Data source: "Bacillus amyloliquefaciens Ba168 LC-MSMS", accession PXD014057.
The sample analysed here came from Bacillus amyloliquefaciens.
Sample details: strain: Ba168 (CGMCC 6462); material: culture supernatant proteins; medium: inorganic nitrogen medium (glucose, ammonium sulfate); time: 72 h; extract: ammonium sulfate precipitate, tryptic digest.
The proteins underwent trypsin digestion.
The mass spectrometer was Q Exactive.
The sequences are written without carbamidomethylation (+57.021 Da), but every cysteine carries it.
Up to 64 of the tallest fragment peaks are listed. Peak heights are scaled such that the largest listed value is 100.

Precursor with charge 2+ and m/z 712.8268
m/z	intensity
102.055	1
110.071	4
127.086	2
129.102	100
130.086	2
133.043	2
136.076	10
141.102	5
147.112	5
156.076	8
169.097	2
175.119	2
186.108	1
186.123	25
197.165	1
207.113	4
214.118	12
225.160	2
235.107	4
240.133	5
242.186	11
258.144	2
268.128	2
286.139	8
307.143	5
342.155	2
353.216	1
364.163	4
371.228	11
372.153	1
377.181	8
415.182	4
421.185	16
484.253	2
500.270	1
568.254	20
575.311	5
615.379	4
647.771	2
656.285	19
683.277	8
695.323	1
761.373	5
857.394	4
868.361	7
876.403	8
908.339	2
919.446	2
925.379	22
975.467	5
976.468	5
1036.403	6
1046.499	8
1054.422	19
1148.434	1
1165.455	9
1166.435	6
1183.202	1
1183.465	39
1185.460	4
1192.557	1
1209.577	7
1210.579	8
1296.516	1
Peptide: LKEEGGQDFGGCK - 99%
Backbone bonds with an ion: 11 of 12 | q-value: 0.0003 | Observed mass: 1423.639 Da
Explained peaks: imm E 102.055; y1-H2O 129.102; y1-NH3 130.086; imm C(cam) 133.043; y1 147.112; b2-NH3 225.160; KE-H2O internal 240.133; b2 242.186; KE internal 258.144; y2 307.143; b3-H2O 353.216; y3 364.163; b3 371.228; EGGQ internal 372.153; y4 421.185; b4 500.270; y5 568.254; y12-NH3++ 647.771; y12++ 656.285; y6 683.277; b8 857.394; y8 868.361; y9 925.379; y10-H2O 1036.403; y10 1054.422; y11-H2O 1165.455; y11-NH3 1166.435; y11 1183.465